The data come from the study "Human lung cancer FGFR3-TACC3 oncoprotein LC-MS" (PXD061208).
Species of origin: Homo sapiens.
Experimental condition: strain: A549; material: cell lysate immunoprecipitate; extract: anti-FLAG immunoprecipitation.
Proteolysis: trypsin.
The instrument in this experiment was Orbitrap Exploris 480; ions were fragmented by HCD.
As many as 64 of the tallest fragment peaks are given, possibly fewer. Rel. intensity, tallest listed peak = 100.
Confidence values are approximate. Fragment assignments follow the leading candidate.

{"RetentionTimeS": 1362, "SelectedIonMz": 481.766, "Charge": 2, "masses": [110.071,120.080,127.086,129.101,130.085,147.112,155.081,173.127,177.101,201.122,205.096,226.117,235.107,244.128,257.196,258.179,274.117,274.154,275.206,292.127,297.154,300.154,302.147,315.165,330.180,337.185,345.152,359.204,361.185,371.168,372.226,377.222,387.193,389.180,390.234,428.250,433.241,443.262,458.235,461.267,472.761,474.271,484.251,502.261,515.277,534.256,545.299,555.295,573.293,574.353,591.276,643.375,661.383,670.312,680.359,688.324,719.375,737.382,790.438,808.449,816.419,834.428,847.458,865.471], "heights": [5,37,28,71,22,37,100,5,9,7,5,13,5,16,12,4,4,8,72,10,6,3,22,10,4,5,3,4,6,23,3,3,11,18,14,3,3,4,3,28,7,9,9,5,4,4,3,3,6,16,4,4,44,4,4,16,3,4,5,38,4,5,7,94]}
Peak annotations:
- 120.080: imm F
- 127.086: a2
- 129.101: y1-H2O
- 130.085: y1-NH3
- 147.112: y1
- 155.081: b2
- 173.127: int SI-CO
- 177.101: int GF-CO
- 201.122: int SI
- 205.096: int GF
- 235.107: int FS
- 244.128: int DK
- 257.196: y2-H2O
- 258.179: y2-NH3
- 274.117: int GFS-H2O
- 274.154: a3
- 275.206: y2
- 292.127: int GFS
- 300.154: int IAD
- 302.147: b3
- 315.165: int ADK
- 361.185: a4
- 371.168: b4-H2O
- 372.226: y3-H2O
- 389.180: b4
- 390.234: y3
- 428.250: int IADK
- 433.241: y8++
- 443.262: y4-H2O
- 461.267: y4
- 472.761: prec-H2O++
- 474.271: a5
- 484.251: b5-H2O
- 502.261: b5
- 555.295: b6-H2O
- 573.293: b6
- 574.353: y5
- 643.375: y6-H2O
- 661.383: y6
- 670.312: b7-H2O
- 688.324: b7
- 790.438: y7-H2O
- 808.449: y7
- 816.419: b8
- 847.458: y8-H2O
- 865.471: y8
Possible sequences:
  PGFSIADKK 99%
Modified residues: none; Chemical formula: C44H71N11O13; Theoretical neutral mass: 961.5233 Da; Observed mass: 961.517 Da; Stretches of unproven order: none